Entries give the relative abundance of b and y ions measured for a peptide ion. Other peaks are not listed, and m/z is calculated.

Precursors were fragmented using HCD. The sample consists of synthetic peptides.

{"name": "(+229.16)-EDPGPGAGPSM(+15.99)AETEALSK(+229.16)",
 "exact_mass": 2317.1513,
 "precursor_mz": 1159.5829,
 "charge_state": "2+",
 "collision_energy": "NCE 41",
 "peaks": [
  {"MZ": 359.213, "ab": 22, "label": "b1"},
  {"MZ": 376.276, "ab": 17, "label": "y1"},
  {"MZ": 463.308, "ab": 25, "label": "y2"},
  {"MZ": 474.240, "ab": 100, "label": "b2"},
  {"MZ": 571.292, "ab": 5, "label": "b3"},
  {"MZ": 576.392, "ab": 12, "label": "y3"},
  {"MZ": 628.314, "ab": 13, "label": "b4"},
  {"MZ": 647.429, "ab": 13, "label": "y4"},
  {"MZ": 725.367, "ab": 2, "label": "b5"},
  {"MZ": 776.472, "ab": 9, "label": "y5"},
  {"MZ": 782.388, "ab": 10, "label": "b6"},
  {"MZ": 853.425, "ab": 10, "label": "b7"},
  {"MZ": 877.519, "ab": 9, "label": "y6"},
  {"MZ": 910.447, "ab": 9, "label": "b8"},
  {"MZ": 1006.562, "ab": 4, "label": "y7"},
  {"MZ": 1077.599, "ab": 5, "label": "y8"},
  {"MZ": 1094.532, "ab": 2, "label": "b10"}
]}

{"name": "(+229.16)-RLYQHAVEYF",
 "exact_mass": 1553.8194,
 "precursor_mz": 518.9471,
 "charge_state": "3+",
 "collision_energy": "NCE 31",
 "peaks": [
  {"MZ": 166.086, "ab": 19, "label": "y1"},
  {"MZ": 329.150, "ab": 9, "label": "y2"},
  {"MZ": 395.742, "ab": 2, "label": "b4++"},
  {"MZ": 464.272, "ab": 42, "label": "b5++"},
  {"MZ": 499.790, "ab": 71, "label": "b6++"},
  {"MZ": 549.325, "ab": 39, "label": "b7++"},
  {"MZ": 613.846, "ab": 100, "label": "b8++"},
  {"MZ": 695.377, "ab": 10, "label": "b9++"},
  {"MZ": 790.477, "ab": 4, "label": "b4"},
  {"MZ": 927.536, "ab": 2, "label": "b5"},
  {"MZ": 998.573, "ab": 2, "label": "b6"}
]}

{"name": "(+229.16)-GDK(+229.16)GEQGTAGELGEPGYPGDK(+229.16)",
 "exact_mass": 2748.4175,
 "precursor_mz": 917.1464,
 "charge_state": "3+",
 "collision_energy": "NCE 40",
 "peaks": [
  {"MZ": 287.192, "ab": 2, "label": "b1"},
  {"MZ": 323.192, "ab": 11, "label": "y4++"},
  {"MZ": 376.276, "ab": 46, "label": "y1"},
  {"MZ": 380.242, "ab": 2, "label": "b3++"},
  {"MZ": 402.219, "ab": 15, "label": "b2"},
  {"MZ": 404.724, "ab": 2, "label": "y5++"},
  {"MZ": 408.753, "ab": 1, "label": "b4++"},
  {"MZ": 473.274, "ab": 10, "label": "b5++"},
  {"MZ": 481.761, "ab": 2, "label": "y7++"},
  {"MZ": 491.303, "ab": 6, "label": "y2"},
  {"MZ": 537.303, "ab": 9, "label": "b6++"},
  {"MZ": 548.324, "ab": 15, "label": "y3"},
  {"MZ": 565.814, "ab": 10, "label": "b7++"},
  {"MZ": 616.338, "ab": 17, "label": "b8++"},
  {"MZ": 645.377, "ab": 100, "label": "y4"},
  {"MZ": 651.856, "ab": 15, "label": "b9++"},
  {"MZ": 680.367, "ab": 27, "label": "b10++"},
  {"MZ": 744.888, "ab": 50, "label": "b11++"},
  {"MZ": 759.477, "ab": 3, "label": "b3"},
  {"MZ": 801.430, "ab": 11, "label": "b12++"},
  {"MZ": 808.440, "ab": 9, "label": "y5"},
  {"MZ": 816.498, "ab": 2, "label": "b4"},
  {"MZ": 829.941, "ab": 15, "label": "b13++"},
  {"MZ": 865.462, "ab": 9, "label": "y6"},
  {"MZ": 894.462, "ab": 9, "label": "b14++"},
  {"MZ": 945.541, "ab": 7, "label": "b5"},
  {"MZ": 962.514, "ab": 34, "label": "y7"},
  {"MZ": 971.500, "ab": 1, "label": "b16++"},
  {"MZ": 1073.599, "ab": 7, "label": "b6"},
  {"MZ": 1091.557, "ab": 1, "label": "y8"},
  {"MZ": 1130.621, "ab": 4, "label": "b7"},
  {"MZ": 1148.578, "ab": 6, "label": "y9"},
  {"MZ": 1231.668, "ab": 3, "label": "b8"},
  {"MZ": 1261.663, "ab": 1, "label": "y10"},
  {"MZ": 1302.705, "ab": 4, "label": "b9"},
  {"MZ": 1359.727, "ab": 3, "label": "b10"},
  {"MZ": 1488.769, "ab": 4, "label": "b11"},
  {"MZ": 1601.854, "ab": 1, "label": "b12"},
  {"MZ": 1658.875, "ab": 1, "label": "b13"},
  {"MZ": 1787.918, "ab": 1, "label": "b14"}
]}

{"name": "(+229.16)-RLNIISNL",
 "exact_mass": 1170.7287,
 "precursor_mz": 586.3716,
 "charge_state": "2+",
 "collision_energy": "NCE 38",
 "peaks": [
  {"MZ": 132.102, "ab": 19, "label": "y1"},
  {"MZ": 246.145, "ab": 23, "label": "y2"},
  {"MZ": 333.177, "ab": 13, "label": "y3"},
  {"MZ": 363.745, "ab": 56, "label": "b4++"},
  {"MZ": 386.271, "ab": 12, "label": "b1"},
  {"MZ": 420.287, "ab": 87, "label": "b5++"},
  {"MZ": 463.803, "ab": 84, "label": "b6++"},
  {"MZ": 499.355, "ab": 9, "label": "b2"},
  {"MZ": 520.824, "ab": 100, "label": "b7++"},
  {"MZ": 559.345, "ab": 6, "label": "y5"},
  {"MZ": 613.398, "ab": 24, "label": "b3"},
  {"MZ": 726.482, "ab": 44, "label": "b4"},
  {"MZ": 839.566, "ab": 29, "label": "b5"},
  {"MZ": 926.598, "ab": 19, "label": "b6"},
  {"MZ": 1040.641, "ab": 16, "label": "b7"}
]}

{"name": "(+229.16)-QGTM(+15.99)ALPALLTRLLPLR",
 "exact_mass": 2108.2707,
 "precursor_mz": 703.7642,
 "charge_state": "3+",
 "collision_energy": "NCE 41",
 "peaks": [
  {"MZ": 175.119, "ab": 100, "label": "y1"},
  {"MZ": 288.203, "ab": 3, "label": "y2"},
  {"MZ": 358.229, "ab": 30, "label": "b1"},
  {"MZ": 384.266, "ab": 4, "label": "y6++"},
  {"MZ": 385.256, "ab": 29, "label": "y3"},
  {"MZ": 415.250, "ab": 11, "label": "b2"},
  {"MZ": 434.790, "ab": 3, "label": "y7++"},
  {"MZ": 491.332, "ab": 3, "label": "y8++"},
  {"MZ": 498.340, "ab": 10, "label": "y4"},
  {"MZ": 516.298, "ab": 24, "label": "b3"},
  {"MZ": 547.874, "ab": 2, "label": "y9++"},
  {"MZ": 583.393, "ab": 1, "label": "y10++"},
  {"MZ": 611.424, "ab": 22, "label": "y5"},
  {"MZ": 631.919, "ab": 25, "label": "y11++"},
  {"MZ": 663.333, "ab": 15, "label": "b4"},
  {"MZ": 688.461, "ab": 7, "label": "y12++"},
  {"MZ": 723.980, "ab": 12, "label": "y13++"},
  {"MZ": 734.370, "ab": 19, "label": "b5"},
  {"MZ": 767.525, "ab": 2, "label": "y6"},
  {"MZ": 847.455, "ab": 7, "label": "b6"},
  {"MZ": 868.573, "ab": 2, "label": "y7"},
  {"MZ": 981.657, "ab": 2, "label": "y8"},
  {"MZ": 1015.544, "ab": 2, "label": "b8"},
  {"MZ": 1094.741, "ab": 1, "label": "y9"},
  {"MZ": 1165.778, "ab": 2, "label": "y10"},
  {"MZ": 1262.831, "ab": 14, "label": "y11"},
  {"MZ": 1375.915, "ab": 1, "label": "y12"}
]}

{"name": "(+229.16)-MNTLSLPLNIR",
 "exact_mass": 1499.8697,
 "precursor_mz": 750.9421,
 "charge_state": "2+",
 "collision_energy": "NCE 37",
 "peaks": [
  {"MZ": 175.119, "ab": 73, "label": "y1"},
  {"MZ": 288.203, "ab": 12, "label": "y2"},
  {"MZ": 361.211, "ab": 53, "label": "b1"},
  {"MZ": 402.246, "ab": 9, "label": "y3"},
  {"MZ": 475.254, "ab": 36, "label": "b2"},
  {"MZ": 515.330, "ab": 5, "label": "y4"},
  {"MZ": 576.301, "ab": 46, "label": "b3"},
  {"MZ": 612.383, "ab": 51, "label": "y5"},
  {"MZ": 689.385, "ab": 43, "label": "b4"},
  {"MZ": 725.467, "ab": 21, "label": "y6"},
  {"MZ": 776.417, "ab": 95, "label": "b5"},
  {"MZ": 812.499, "ab": 51, "label": "y7"},
  {"MZ": 889.501, "ab": 100, "label": "b6"},
  {"MZ": 925.583, "ab": 35, "label": "y8"},
  {"MZ": 986.554, "ab": 5, "label": "b7"},
  {"MZ": 1026.631, "ab": 30, "label": "y9"},
  {"MZ": 1099.638, "ab": 12, "label": "b8"},
  {"MZ": 1140.674, "ab": 63, "label": "y10"},
  {"MZ": 1213.681, "ab": 16, "label": "b9"},
  {"MZ": 1326.765, "ab": 19, "label": "b10"}
]}

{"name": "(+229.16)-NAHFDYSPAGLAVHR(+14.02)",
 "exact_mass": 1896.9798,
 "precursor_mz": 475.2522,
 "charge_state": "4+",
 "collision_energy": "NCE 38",
 "peaks": [
  {"MZ": 163.600, "ab": 9, "label": "y2++"},
  {"MZ": 189.135, "ab": 37, "label": "y1"},
  {"MZ": 213.135, "ab": 7, "label": "y3++"},
  {"MZ": 248.653, "ab": 8, "label": "y4++"},
  {"MZ": 276.658, "ab": 24, "label": "b3++"},
  {"MZ": 305.195, "ab": 2, "label": "y5++"},
  {"MZ": 326.194, "ab": 40, "label": "y2"},
  {"MZ": 333.706, "ab": 2, "label": "y6++"},
  {"MZ": 344.213, "ab": 8, "label": "b1"},
  {"MZ": 350.192, "ab": 12, "label": "b4++"},
  {"MZ": 369.224, "ab": 2, "label": "y7++"},
  {"MZ": 407.706, "ab": 100, "label": "b5++"},
  {"MZ": 415.250, "ab": 24, "label": "b2"},
  {"MZ": 417.751, "ab": 5, "label": "y8++"},
  {"MZ": 425.262, "ab": 39, "label": "y3"},
  {"MZ": 461.267, "ab": 2, "label": "y9++"},
  {"MZ": 489.238, "ab": 35, "label": "b6++"},
  {"MZ": 496.299, "ab": 69, "label": "y4"},
  {"MZ": 532.754, "ab": 92, "label": "b7++"},
  {"MZ": 552.309, "ab": 30, "label": "b3"},
  {"MZ": 581.280, "ab": 11, "label": "b8++"},
  {"MZ": 609.383, "ab": 7, "label": "y5"},
  {"MZ": 616.799, "ab": 8, "label": "b9++"},
  {"MZ": 645.309, "ab": 12, "label": "b10++"},
  {"MZ": 666.405, "ab": 25, "label": "y6"},
  {"MZ": 699.378, "ab": 6, "label": "b4"},
  {"MZ": 737.442, "ab": 12, "label": "y7"},
  {"MZ": 814.405, "ab": 13, "label": "b5"},
  {"MZ": 834.494, "ab": 4, "label": "y8"},
  {"MZ": 977.468, "ab": 7, "label": "b6"},
  {"MZ": 1064.500, "ab": 11, "label": "b7"}
]}

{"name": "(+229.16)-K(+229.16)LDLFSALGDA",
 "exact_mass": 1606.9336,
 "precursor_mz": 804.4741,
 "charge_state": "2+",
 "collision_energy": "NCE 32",
 "peaks": [
  {"MZ": 205.082, "ab": 6, "label": "y2"},
  {"MZ": 262.103, "ab": 4, "label": "y3"},
  {"MZ": 375.187, "ab": 7, "label": "y4"},
  {"MZ": 446.225, "ab": 1, "label": "y5"},
  {"MZ": 533.257, "ab": 1, "label": "y6"},
  {"MZ": 538.349, "ab": 24, "label": "b5++"},
  {"MZ": 581.865, "ab": 58, "label": "b6++"},
  {"MZ": 587.428, "ab": 4, "label": "b1"},
  {"MZ": 617.384, "ab": 100, "label": "b7++"},
  {"MZ": 673.926, "ab": 41, "label": "b8++"},
  {"MZ": 700.512, "ab": 2, "label": "b2"},
  {"MZ": 702.437, "ab": 20, "label": "b9++"},
  {"MZ": 759.950, "ab": 47, "label": "b10++"},
  {"MZ": 815.539, "ab": 9, "label": "b3"},
  {"MZ": 928.623, "ab": 4, "label": "b4"},
  {"MZ": 1075.692, "ab": 5, "label": "b5"},
  {"MZ": 1162.724, "ab": 4, "label": "b6"},
  {"MZ": 1233.761, "ab": 5, "label": "b7"}
]}

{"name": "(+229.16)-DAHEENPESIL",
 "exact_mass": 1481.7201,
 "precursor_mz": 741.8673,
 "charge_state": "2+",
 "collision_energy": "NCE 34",
 "peaks": [
  {"MZ": 245.186, "ab": 2, "label": "y2"},
  {"MZ": 345.197, "ab": 9, "label": "b1"},
  {"MZ": 406.193, "ab": 28, "label": "b5++"},
  {"MZ": 416.234, "ab": 11, "label": "b2"},
  {"MZ": 463.214, "ab": 100, "label": "b6++"},
  {"MZ": 511.741, "ab": 23, "label": "b7++"},
  {"MZ": 553.293, "ab": 22, "label": "b3"},
  {"MZ": 558.313, "ab": 3, "label": "y5"},
  {"MZ": 576.262, "ab": 15, "label": "b8++"},
  {"MZ": 619.778, "ab": 6, "label": "b9++"},
  {"MZ": 682.336, "ab": 13, "label": "b4"},
  {"MZ": 811.378, "ab": 15, "label": "b5"},
  {"MZ": 925.421, "ab": 33, "label": "b6"},
  {"MZ": 1151.517, "ab": 1, "label": "b8"}
]}